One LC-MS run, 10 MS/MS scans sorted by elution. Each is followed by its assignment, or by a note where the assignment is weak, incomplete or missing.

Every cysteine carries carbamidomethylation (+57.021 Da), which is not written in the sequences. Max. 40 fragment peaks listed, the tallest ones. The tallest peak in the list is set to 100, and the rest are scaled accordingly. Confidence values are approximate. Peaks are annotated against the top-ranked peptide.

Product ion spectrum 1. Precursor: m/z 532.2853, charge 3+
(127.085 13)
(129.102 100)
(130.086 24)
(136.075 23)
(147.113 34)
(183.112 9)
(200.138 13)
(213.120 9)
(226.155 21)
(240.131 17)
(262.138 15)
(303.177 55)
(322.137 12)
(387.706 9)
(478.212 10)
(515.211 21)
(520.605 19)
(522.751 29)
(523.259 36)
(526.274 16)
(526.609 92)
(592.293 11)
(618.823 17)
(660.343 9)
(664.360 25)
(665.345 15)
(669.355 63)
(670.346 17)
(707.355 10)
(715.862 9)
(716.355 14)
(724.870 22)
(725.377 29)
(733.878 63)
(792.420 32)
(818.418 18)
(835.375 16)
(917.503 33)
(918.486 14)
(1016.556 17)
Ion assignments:
129.102,y(1)-H2O
130.086,y(1)-NH3
136.075,immonium Y
147.113,y(1)
240.131,b(2)-H2O
322.137,int. TGY
526.609,precursor-NH3+++
665.345,b(12)-H2O++
669.355,y(12)++
715.862,b(13)-H2O++
716.355,b(13)-NH3++
724.870,b(13)++
725.377,b(13)++ M+1
733.878,y(13)++
917.503,y(8)
Call: KETGYVVERPSTTK
ID confidence: 0.90

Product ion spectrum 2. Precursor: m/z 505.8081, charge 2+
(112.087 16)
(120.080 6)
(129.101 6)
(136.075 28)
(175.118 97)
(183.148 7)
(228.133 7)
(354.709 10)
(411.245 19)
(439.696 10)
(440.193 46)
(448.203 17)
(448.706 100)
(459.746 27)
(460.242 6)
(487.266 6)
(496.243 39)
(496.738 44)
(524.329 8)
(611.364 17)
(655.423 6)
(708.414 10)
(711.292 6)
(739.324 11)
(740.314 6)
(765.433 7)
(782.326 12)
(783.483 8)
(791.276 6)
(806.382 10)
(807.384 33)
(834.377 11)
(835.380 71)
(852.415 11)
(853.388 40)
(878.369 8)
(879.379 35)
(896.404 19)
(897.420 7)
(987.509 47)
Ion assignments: -
Call: unassigned

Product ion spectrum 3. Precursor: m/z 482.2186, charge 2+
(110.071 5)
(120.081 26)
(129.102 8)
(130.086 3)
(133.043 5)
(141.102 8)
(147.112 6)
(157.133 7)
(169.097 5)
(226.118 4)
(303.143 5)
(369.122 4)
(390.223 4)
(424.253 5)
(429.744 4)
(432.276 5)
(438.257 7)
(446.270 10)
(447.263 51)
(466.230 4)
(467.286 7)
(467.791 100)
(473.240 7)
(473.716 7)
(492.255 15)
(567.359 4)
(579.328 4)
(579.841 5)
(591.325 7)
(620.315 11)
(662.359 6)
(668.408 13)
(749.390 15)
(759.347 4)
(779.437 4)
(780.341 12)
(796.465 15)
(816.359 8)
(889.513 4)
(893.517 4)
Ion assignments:
110.071,immonium H
120.081,immonium F
303.143,y(2)
759.347,y(6)
780.341,b(7)-H2O
816.359,y(7)
Call: FGNDVQHF
ID confidence: 0.60

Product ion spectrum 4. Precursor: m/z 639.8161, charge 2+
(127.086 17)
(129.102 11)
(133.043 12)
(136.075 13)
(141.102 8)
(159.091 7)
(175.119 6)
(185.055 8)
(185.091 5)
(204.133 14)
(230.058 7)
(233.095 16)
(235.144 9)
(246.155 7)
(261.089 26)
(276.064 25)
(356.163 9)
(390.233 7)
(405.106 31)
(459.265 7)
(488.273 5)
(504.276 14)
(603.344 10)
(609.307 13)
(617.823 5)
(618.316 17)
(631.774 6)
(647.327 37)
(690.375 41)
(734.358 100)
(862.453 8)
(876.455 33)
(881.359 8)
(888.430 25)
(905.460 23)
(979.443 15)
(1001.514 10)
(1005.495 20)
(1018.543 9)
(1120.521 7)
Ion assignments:
175.119,y(1)
233.095,a(2)
246.155,y(2)
261.089,b(2)
356.163,b(3)-H2O
459.265,y(4)
647.327,y(6)
734.358,y(7)
888.430,y(8)-NH3
905.460,y(8)
1001.514,y(9)-NH3
1018.543,y(9)
Call: EMIK[Carbamyl]SGMNVAR
ID confidence: 0.90

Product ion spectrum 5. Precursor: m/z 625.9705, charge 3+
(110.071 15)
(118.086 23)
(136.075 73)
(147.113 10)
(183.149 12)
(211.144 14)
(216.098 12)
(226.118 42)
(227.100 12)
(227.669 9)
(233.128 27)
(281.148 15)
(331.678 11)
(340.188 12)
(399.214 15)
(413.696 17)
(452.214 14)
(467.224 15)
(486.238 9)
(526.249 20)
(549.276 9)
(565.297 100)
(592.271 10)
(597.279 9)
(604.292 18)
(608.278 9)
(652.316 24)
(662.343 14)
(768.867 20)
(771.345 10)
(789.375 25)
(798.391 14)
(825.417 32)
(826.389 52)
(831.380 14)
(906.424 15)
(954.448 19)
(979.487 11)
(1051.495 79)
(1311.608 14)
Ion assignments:
110.071,immonium H
118.086,y(1)
136.075,immonium Y
183.149,a(2)
211.144,b(2)
226.118,int. PQ
227.100,int. PE
281.148,y(2)
340.188,b(3)
413.696,y(7)++
452.214,int. PEPQ
486.238,int. PQPY
526.249,y(10)++
565.297,b(5)
592.271,y(5)
662.343,b(6)
768.867,y(14)++
789.375,b(15)-H2O++
798.391,b(15)++
825.417,b(7)
826.389,y(7)
954.448,y(9)
979.487,b(9)
1051.495,y(10)
1311.608,y(12)
Call: LPEPQPYPGAPHHSSYV
ID confidence: 0.98

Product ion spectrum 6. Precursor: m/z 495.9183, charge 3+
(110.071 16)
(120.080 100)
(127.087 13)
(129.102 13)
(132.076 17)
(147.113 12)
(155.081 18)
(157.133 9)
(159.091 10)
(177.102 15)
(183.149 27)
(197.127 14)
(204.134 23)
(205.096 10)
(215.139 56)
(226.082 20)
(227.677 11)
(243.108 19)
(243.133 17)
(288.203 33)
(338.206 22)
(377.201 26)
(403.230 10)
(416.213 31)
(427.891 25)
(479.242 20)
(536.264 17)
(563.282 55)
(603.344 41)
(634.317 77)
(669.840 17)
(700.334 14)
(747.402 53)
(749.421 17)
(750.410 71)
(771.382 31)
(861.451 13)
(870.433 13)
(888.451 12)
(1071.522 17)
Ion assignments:
110.071,immonium H
120.080,immonium F
129.102,y(1)-H2O
147.113,y(1)
177.102,a(2)
204.134,y(2)
205.096,b(2)
416.213,y(4)
427.891,y(12)+++
479.242,y(9)++
536.264,y(10)++
669.840,y(13)++
700.334,y(6)
771.382,y(7)
1071.522,y(10)
Call: FGPINSVAFHPDGK
ID confidence: 0.98

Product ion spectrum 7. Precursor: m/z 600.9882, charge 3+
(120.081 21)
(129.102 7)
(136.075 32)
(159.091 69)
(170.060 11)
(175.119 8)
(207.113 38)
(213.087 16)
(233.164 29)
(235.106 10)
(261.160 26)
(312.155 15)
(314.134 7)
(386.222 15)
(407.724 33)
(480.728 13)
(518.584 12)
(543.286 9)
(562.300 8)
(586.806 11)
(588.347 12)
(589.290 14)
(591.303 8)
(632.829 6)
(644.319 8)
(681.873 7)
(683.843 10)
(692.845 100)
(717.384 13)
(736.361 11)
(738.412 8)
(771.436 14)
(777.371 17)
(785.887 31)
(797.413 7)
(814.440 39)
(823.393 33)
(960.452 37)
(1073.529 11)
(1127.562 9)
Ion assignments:
120.081,immonium F
175.119,y(1)
213.087,int. PD
233.164,a(2)
261.160,b(2)
314.134,int. PDT
407.724,y(6)++
588.347,y(4)
683.843,y(12)-H2O++
692.845,y(12)++
717.384,y(5)
771.436,b(8)
797.413,y(6)-NH3
814.440,y(6)
1127.562,y(9)
Call: IFVGGLSPDTPEEK[Carbamyl]IR
ID confidence: 0.90

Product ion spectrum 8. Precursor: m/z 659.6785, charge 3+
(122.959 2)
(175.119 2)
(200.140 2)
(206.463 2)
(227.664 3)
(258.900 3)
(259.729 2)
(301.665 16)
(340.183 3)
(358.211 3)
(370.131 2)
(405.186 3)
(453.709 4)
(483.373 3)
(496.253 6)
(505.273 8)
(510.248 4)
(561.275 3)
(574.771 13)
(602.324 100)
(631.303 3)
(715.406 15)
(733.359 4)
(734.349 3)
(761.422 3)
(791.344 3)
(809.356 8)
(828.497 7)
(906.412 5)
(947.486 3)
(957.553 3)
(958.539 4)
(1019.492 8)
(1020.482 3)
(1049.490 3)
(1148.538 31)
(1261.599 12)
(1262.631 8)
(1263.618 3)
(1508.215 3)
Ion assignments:
175.119,y(1)
301.665,y(6)++
358.211,y(7)++
405.186,b(7)++
453.709,b(8)++
505.273,y(5)
510.248,b(4)
574.771,b(10)++
602.324,y(6)
631.303,b(11)++
715.406,y(7)
791.344,b(7)-H2O
809.356,b(7)
828.497,y(8)
906.412,b(8)
957.553,y(9)
1019.492,b(9)
1148.538,b(10)
1261.599,b(11)
Call: VWSHPSDPLEILPSGVSR via the M+1 peak
ID confidence: 0.99

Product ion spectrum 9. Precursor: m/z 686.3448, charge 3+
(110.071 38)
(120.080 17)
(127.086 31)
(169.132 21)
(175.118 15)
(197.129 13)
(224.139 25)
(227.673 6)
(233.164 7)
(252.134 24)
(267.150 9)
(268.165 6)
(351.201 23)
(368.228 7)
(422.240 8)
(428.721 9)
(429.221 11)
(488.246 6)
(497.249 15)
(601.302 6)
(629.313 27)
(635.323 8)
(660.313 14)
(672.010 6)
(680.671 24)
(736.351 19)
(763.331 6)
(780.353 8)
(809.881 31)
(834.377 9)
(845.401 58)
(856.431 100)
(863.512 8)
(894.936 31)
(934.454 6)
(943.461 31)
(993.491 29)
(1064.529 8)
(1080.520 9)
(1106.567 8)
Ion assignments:
110.071,immonium H
120.080,immonium F
169.132,int. PV-CO
175.118,y(1)
197.129,int. PV
252.134,b(2)-NH3
268.165,int. PVA
351.201,b(3)-NH3
368.228,b(3)
422.240,b(4)-NH3
428.721,y(7)++
488.246,y(8)-H2O++
497.249,y(8)++
601.302,b(10)++
629.313,y(16)+++
635.323,y(10)++
660.313,y(5)
680.671,precursor-NH3+++
736.351,y(12)++
809.881,y(13)++
845.401,y(14)++
856.431,y(7)
894.936,y(15)++
934.454,y(16)-H2O++
943.461,y(16)++
993.491,y(8)
1064.529,b(9)
1106.567,y(9)
Call: K[Carbamyl]PVAFSDYIHPVCLPDR
ID confidence: 0.80
Runners-up: [Carbamyl]-KPVAFSDYIHPVCLPDR (0.05)
These differ only in where the modification sits.

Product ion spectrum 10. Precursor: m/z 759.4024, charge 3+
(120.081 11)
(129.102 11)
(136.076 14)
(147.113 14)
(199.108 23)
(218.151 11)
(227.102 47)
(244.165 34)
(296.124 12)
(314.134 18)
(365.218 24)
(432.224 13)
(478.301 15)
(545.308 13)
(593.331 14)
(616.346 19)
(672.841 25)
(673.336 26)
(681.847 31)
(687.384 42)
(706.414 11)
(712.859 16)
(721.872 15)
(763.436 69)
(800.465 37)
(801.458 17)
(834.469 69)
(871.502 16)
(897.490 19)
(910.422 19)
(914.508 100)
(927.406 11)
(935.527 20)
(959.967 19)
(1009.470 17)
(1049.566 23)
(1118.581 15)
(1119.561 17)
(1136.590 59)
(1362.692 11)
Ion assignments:
120.081,immonium F
129.102,y(1)-H2O
136.076,immonium Y
147.113,y(1)
199.108,int. PE-CO
218.151,y(2)
227.102,int. PE
296.124,int. PES-H2O
314.134,int. PES
365.218,y(3)
432.224,b(3)
478.301,y(4)
545.308,b(4)
593.331,y(5)
616.346,b(5)
672.841,y(13)-H2O++
673.336,y(13)-NH3++
681.847,y(13)++
687.384,b(6)
706.414,y(6)
712.859,b(13)-H2O++
721.872,b(13)++
763.436,y(7)
800.465,b(7)
834.469,y(8)
897.490,b(8)-NH3
914.508,b(8)
935.527,y(9)
1049.566,y(10)
1118.581,y(11)-H2O
1119.561,y(11)-NH3
1136.590,y(11)
1362.692,y(13)
Call: [Carbamyl]-YPKLAALNPESNTAGLDIFAK
ID confidence: 0.80
Runners-up: YPK[Carbamyl]LAALNPESNTAGLDIFAK (0.10)
These differ only in where the modification sits.

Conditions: organism=Homo sapiens. The sample: material: colon biopsy tissue; clinical group: severe ulcerative colitis; treatment: none (no infliximab history). Cleaved with trypsin. Fragment spectra were generated by HCD and measured on Orbitrap Exploris 480.